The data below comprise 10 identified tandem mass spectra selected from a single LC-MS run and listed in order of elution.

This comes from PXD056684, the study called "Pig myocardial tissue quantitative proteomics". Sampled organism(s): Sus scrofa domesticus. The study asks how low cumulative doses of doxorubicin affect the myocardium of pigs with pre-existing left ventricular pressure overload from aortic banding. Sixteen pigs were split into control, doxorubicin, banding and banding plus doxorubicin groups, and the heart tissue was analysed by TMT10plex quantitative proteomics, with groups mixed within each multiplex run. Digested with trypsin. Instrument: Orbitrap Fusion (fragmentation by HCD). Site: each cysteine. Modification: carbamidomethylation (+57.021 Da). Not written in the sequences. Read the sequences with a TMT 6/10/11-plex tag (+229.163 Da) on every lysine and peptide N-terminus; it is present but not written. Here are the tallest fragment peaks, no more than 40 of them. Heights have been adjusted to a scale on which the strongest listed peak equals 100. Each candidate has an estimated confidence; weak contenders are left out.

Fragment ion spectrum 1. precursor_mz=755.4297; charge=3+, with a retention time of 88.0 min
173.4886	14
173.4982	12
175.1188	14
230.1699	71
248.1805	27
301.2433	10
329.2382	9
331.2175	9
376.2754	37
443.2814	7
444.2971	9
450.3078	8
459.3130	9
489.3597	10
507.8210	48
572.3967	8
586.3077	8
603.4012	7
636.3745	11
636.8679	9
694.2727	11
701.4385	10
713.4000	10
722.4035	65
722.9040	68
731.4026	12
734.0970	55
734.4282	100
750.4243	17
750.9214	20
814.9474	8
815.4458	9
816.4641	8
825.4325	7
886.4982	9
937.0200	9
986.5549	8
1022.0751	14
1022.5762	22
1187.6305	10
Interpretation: VNVKNEEIDEM(+15.99)IK
Confidence: fairly high
Observed mass: 2263.267 Da
Interpreted peaks:
p-CH4SO^3 iso1	734.4282
intact tag	230.1699
p-CH4SO^3	734.0970
y1	376.2754
b9^2 iso1	750.9214
b9^2	750.4243
b7^2	636.3745
y8-CH4SO	1187.6305
y4-CH4SO	701.4385
y2	489.3597
a1	301.2433
b1	329.2382
b10^2 iso1	815.4458
b4^2	450.3078
y5-CH4SO	816.4641
b10^2	814.9474
y3-CH4SO	572.3967
b2	443.2814

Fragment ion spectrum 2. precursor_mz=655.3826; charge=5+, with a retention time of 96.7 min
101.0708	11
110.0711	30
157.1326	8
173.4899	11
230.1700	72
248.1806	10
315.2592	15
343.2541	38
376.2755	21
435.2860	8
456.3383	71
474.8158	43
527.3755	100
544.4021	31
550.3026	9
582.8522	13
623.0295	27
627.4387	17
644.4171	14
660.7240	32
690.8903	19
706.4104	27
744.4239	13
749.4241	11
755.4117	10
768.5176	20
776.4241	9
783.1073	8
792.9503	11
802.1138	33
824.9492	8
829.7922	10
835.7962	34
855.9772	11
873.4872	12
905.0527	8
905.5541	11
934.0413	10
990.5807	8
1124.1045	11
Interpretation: ILAQITGTEHLKESETDNTKK
Confidence: high
Species: Sus scrofa
Observed mass: 3271.877 Da
Interpreted peaks:
b3	527.3755
intact tag	230.1700
b2	456.3383
y4^2	474.8158
b1	343.2541
y16^3	835.7962
y15^3	802.1138
b14^3	660.7240
H immonium	110.0711
y12^3	706.4104
y10^3	623.0295
y1	376.2755
b5	768.5176
y8^2	690.8903
a1	315.2592
y6^2	582.8522
y17^3	873.4872
Q immonium	101.0708
y13^3	749.4241
y9^2	755.4117
y10^2	934.0413
y14^3	783.1073
b14^2	990.5807

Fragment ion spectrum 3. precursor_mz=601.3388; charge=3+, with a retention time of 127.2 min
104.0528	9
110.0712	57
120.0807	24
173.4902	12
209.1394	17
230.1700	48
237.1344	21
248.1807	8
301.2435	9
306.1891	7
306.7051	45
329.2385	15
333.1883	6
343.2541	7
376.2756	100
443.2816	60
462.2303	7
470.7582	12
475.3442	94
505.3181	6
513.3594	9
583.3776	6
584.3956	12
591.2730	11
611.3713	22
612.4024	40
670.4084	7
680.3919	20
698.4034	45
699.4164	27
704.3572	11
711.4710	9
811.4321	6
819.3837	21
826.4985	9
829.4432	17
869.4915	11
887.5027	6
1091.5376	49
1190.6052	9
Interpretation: VNPASMFDVHVK
Confidence: high
Observed mass: 1800.995 Da
Interpreted peaks:
y1	376.2756
y2	475.3442
b2	443.2816
H immonium	110.0712
b8	1091.5376
intact tag	230.1700
y3^2	306.7051
b5	698.4034
y3	612.4024
F immonium	120.0807
b4	611.3713
int(VH)	237.1344
b5-H2O	680.3919
b6	829.4432
int(VH-CO)	209.1394
b1	329.2385
a1	301.2435
y4	711.4710
y5	826.4985
M immonium	104.0528
b9	1190.6052
a5	670.4084
a4	583.3776
b6-H2O	811.4321
Looks chimeric with: ILGADTSVDLEETGR/3 at m/z 602.32, with y3 333.1883, y4 462.2303, b3 513.3594, b4 584.3956, y5 591.2730, y6 704.3572, y7 819.3837, b7 887.5027

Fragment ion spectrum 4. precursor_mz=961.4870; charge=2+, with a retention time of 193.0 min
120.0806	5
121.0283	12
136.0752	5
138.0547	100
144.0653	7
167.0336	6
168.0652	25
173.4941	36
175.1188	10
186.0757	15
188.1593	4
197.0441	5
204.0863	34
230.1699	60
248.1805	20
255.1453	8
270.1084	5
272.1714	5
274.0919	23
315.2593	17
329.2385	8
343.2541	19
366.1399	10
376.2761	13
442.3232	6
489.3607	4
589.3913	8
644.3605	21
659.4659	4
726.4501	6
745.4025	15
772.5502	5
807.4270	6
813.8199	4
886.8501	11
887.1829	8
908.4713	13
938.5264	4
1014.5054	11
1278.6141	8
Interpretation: IWDYTPGDCSILPR
Confidence: high
Observed mass: 1920.959 Da
Interpreted peaks:
intact tag	230.1699
b3	644.3605
b1	343.2541
a1	315.2593
y6	745.4025
b5	908.4713
y9	1014.5054
y1	175.1188
y11	1278.6141
y2-NH3	255.1453
b4	807.4270
y2	272.1714
int(PGD)	270.1084
Y immonium	136.0752

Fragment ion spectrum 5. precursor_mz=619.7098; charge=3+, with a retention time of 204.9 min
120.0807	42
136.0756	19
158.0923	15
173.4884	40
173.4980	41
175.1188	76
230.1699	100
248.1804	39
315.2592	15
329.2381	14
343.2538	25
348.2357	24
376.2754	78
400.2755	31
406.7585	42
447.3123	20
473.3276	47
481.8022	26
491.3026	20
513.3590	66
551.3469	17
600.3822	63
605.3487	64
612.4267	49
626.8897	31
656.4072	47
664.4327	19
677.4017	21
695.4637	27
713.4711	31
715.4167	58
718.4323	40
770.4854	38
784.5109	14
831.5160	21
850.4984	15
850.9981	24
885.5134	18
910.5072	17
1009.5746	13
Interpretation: IFDLLVDRPVTLAR
Confidence: high
Observed mass: 1856.108 Da
Interpreted peaks:
intact tag	230.1699
y1	175.1188
b3	605.3487
y6	656.4072
F immonium	120.0807
y7^2	406.7585
b4	718.4323
y11^2	626.8897
b1	343.2538
b5	831.5160
y8-NH3	910.5072
y1-NH3	158.0923
a1	315.2592
y9-NH3	1009.5746

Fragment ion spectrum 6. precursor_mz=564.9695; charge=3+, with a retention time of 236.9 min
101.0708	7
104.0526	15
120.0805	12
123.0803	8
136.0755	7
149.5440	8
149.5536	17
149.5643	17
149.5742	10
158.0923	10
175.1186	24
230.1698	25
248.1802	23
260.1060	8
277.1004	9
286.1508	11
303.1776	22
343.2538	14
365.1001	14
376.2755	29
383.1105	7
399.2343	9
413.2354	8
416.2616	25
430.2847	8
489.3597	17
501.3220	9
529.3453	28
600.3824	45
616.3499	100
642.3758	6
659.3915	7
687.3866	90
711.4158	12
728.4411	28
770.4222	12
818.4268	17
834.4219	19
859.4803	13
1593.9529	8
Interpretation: ISADAM(+15.99)MQALLGAR
Confidence: fairly high
Observed mass: 1691.887 Da
Interpreted peaks:
b4	616.3499
b5	687.3866
y6	600.3824
y5	529.3453
y7	728.4411
intact tag	230.1698
y4	416.2616
y1	175.1186
y3	303.1776
b6	834.4219
M immonium	104.0526
b1	343.2538
y8	859.4803
b6-CH4SO	770.4222
y7-NH3	711.4158
y3-NH3	286.1508
y1-NH3	158.0923
b3	501.3220
y4-NH3	399.2343
int(MQ)	260.1060
b2	430.2847
Q immonium	101.0708
a5	659.3915

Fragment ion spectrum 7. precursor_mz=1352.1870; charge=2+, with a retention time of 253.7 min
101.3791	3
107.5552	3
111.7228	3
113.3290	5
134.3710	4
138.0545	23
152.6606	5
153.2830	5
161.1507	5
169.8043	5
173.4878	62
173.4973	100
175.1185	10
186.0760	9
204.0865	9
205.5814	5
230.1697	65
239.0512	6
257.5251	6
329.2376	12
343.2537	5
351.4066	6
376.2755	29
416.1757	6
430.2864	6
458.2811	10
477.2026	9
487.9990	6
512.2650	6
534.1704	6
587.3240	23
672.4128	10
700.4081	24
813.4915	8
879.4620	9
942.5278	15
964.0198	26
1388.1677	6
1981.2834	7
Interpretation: VEEILEQADYLYESGETEK
Confidence: fairly high
Observed mass: 2702.359 Da
Interpreted peaks:
intact tag	230.1697
y1	376.2755
b4	700.4081
b3	587.3240
b6	942.5278
b1	329.2376
b2	458.2811
a4	672.4128
y6	879.4620
b5	813.4915
a2	430.2864

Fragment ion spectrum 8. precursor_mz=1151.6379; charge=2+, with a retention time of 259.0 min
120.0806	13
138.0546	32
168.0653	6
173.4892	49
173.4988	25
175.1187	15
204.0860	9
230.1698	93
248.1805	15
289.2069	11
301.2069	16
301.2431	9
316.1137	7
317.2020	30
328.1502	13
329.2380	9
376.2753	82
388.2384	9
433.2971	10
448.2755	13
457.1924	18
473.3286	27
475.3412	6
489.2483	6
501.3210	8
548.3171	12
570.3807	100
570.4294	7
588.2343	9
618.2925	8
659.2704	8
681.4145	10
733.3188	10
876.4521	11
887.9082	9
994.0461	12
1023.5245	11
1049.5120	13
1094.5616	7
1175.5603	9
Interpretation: SPPFFEDLTLDLQPPK
Confidence: fairly high
Species: Sus scrofa
Observed mass: 2301.261 Da
Interpreted peaks:
y3	570.3807
intact tag	230.1698
y1	376.2753
b1	317.2020
y2	473.3286
b7	1049.5120
F immonium	120.0806
a1	289.2069
y4-NH3	681.4145
int(PPFFED)	733.3188
int(PPFFE)	618.2925
int(PPFF)	489.2483

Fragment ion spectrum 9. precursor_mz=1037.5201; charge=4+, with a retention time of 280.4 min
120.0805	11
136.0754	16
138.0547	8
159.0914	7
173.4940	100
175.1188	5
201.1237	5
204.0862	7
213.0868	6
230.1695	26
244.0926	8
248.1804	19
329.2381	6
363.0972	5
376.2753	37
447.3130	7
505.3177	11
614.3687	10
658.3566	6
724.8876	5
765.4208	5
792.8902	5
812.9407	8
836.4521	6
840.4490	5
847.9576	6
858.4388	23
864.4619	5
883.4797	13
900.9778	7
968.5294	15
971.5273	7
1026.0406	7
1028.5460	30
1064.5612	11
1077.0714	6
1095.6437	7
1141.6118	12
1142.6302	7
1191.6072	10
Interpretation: DLGVEDLGIYSCDVTETDGIAASYLIDEEELKR
Confidence: fairly high
Observed mass: 4146.051 Da
Interpreted peaks:
b8	1028.5460
intact tag	230.1695
b6	858.4388
Y immonium	136.0754
y15^2	968.5294
y13^2	883.4797
b9	1141.6118
b4	614.3687
y19^2	1191.6072
y16^2	1026.0406
b7	971.5273
y12^2	847.9576
int(SCD)	363.0972
y1	175.1188

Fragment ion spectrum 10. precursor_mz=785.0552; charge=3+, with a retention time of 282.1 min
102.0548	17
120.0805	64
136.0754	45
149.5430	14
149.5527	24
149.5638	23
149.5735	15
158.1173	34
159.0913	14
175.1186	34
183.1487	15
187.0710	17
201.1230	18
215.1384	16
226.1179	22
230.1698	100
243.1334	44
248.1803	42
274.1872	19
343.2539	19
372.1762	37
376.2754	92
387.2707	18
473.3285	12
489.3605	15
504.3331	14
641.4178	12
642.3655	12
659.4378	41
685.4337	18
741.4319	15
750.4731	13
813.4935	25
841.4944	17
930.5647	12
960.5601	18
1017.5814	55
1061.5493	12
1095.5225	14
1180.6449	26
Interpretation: LLANAECQEGQSVCFEIR
Confidence: fairly high
Observed mass: 2352.144 Da
Interpreted peaks:
intact tag	230.1698
F immonium	120.0805
y1	175.1186
b1	343.2539
E immonium	102.0548
b6	841.4944
y9	1095.5225
b4	641.4178